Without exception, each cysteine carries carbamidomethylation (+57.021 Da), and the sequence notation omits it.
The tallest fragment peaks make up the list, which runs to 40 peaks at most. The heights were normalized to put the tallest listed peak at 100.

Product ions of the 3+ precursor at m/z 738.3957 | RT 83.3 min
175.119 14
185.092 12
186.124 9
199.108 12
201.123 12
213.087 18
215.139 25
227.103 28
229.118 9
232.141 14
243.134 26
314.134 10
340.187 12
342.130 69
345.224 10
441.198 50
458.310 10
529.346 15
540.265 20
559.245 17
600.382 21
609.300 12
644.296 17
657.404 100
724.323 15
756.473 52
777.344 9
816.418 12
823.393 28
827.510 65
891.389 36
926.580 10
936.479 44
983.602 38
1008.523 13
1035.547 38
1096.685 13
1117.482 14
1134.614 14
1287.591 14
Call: MSSDKEVNPELGVAVGAAILGR, 0.90
PTMs: none; Chemical formula: C94H161N27O32S; Calculated monoisotopic mass: 2212.1522 Da; Intensity explained: 62%; Bond coverage: 14 of 21; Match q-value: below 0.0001; Source protein: DnaK family protein (MXAN_5159, Q1D211); Precursor neutral mass: 2212.165 Da
Peak annotations: 175.12 [y(1)], 199.11 [PE-CO internal], 201.12 [EV-CO internal], 215.14 [EL-CO internal], 227.10 [PE internal], 229.12 [EV internal], 232.14 [y(2)], 243.13 [EL internal], 340.19 [PEL internal], 345.22 [y(3)], 458.31 [y(4)], 529.35 [y(5)], 559.25 [b(10)(2+)], 600.38 [y(6)], 644.30 [b(12)(2+)], 657.40 [y(7)], 756.47 [y(8)], 777.34 [b(7)], 827.51 [y(9)], 891.39 [b(8)], 926.58 [y(10)], 983.60 [y(11)], 1096.69 [y(12)], 1117.48 [b(10)], 1287.59 [b(12)]

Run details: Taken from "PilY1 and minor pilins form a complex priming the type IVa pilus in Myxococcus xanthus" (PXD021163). The material is from Myxococcus xanthus DK 1622. Recorded for this sample: strain: DK1622 derivative. Cleaved with trypsin. The instrument used was Q Exactive.